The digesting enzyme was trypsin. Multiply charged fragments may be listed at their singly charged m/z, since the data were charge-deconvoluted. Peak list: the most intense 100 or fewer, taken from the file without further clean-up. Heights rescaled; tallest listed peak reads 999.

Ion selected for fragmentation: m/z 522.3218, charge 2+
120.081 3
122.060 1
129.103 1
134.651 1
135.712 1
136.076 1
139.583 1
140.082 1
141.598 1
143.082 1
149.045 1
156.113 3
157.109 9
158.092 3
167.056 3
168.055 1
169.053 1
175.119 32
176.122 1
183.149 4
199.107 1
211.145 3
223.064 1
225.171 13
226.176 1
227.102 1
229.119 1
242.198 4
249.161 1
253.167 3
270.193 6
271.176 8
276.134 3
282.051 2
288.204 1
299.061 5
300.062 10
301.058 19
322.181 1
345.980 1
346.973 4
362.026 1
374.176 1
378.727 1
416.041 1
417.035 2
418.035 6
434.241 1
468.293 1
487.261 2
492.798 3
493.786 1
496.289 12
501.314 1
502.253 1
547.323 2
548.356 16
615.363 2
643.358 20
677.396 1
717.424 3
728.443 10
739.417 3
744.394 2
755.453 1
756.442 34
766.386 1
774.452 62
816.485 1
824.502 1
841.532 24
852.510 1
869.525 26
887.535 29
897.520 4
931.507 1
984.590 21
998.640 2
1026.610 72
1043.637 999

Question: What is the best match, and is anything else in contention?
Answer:
1. RLPEFIIR	99%

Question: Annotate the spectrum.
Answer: 1043.637 parent, 774.452 y6, 756.442 b6, 175.119 y1, 887.535 y7, 869.525 b7, 841.532 a7, 643.358 b5, 548.356 y4, 496.289 b4, 728.443 a6, 157.109 y1-H2O, 271.176 y2-NH3, 270.193 b2, 242.198 a2, 158.092 y1-NH3, 739.417 b6-NH3, 253.167 b2-NH3, 120.081 imm(F), 615.363 a5, 468.293 a4, 288.204 y2, 677.396 y5, 378.727 b6 2+, 322.181 b5 2+, 176.122 y1 isotope

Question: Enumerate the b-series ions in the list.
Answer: b2, b4, b5, b6 and b7.

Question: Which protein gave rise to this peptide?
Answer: Uncharacterized protein LOC118273988 (LOC118273988, A0A9R0DBE9, Spodoptera frugiperda), residues 190 to 197; it is shared, with other genes numbering 1.

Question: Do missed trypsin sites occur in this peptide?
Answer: 1, namely after R1.

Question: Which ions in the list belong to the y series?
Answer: y1, y2, y4, y5, y6 and y7.